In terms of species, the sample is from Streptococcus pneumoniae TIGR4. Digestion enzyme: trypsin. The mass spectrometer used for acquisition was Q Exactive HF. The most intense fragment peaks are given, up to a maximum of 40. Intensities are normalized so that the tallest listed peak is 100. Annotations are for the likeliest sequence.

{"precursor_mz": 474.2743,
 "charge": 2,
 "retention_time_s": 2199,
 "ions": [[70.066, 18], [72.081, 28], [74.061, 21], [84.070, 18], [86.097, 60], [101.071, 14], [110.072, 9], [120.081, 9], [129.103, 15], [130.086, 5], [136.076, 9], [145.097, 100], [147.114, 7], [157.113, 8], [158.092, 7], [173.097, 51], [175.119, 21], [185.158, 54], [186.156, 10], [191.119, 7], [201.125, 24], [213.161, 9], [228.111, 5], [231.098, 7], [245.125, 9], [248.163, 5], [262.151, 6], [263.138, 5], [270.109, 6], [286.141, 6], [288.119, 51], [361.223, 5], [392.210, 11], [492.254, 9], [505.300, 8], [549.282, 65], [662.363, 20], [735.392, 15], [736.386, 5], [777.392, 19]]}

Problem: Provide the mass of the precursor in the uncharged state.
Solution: By the relation M = (m/z − 1.00728) × 2, M is 946.534 Da.

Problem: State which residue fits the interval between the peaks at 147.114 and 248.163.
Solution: The spacing of 101.049 matches threonine (T), whose residue mass is 101.048.

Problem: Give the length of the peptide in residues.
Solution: Residue count: 9.

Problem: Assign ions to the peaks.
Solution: 147.114: y1, 248.163: y2, 505.300: y5, 735.392: y7, 213.161: b2, 129.103: y1-H2O, 130.086: y1-NH3, 72.081: imm(V), 74.061: imm(T), 86.097: imm(L/I)

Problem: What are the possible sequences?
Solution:
1. LVTELGSTK (prob. 99%)
Likely co-fragmented peptide: TADIGMVSR, 2+, precursor 475.24. Ions: 175.119: y1, 262.151: y2, 288.119: b3, 361.223: y3, 549.282: y5, 777.392: y7